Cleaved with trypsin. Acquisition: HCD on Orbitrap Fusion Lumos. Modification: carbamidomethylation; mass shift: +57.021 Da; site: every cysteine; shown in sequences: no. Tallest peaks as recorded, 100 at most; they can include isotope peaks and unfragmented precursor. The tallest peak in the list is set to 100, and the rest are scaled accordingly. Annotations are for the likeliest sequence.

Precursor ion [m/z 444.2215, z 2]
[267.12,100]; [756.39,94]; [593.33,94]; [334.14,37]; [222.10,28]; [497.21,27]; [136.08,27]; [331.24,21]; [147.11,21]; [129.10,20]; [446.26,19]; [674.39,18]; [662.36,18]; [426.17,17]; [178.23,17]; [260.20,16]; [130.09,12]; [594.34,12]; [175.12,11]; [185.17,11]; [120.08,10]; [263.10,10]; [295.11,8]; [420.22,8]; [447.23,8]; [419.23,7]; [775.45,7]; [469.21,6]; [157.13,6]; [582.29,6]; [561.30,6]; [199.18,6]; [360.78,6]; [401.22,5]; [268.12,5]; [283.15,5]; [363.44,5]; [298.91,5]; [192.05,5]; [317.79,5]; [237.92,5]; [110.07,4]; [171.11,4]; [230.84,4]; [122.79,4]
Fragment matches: 147.11 y1 +K | 260.20 y2 +I | 331.24 y3 +A | 446.26 y4 +D | 593.33 y5 +F | 756.39 y6 +Y | 295.11 b2 +MY | 129.10 y1-H2O | 130.09 y1-NH3 | 267.12 a2 | 263.10 int(FD) | 334.14 int(FDA) | 426.17 int(YFD) | 447.23 int(FDAI) | 497.21 int(YFDA) | 120.08 immonium F | 136.08 immonium Y | 268.12 a2 13C | 594.34 y5 13C
Suggested sequence: MYFDAIK 99%
Modifications: none
Molecular formula: C42H62N8O11S
Calculated monoisotopic mass: 886.4259 Da
Share of listed intensity explained: 73%
Residues the ladder does not order: none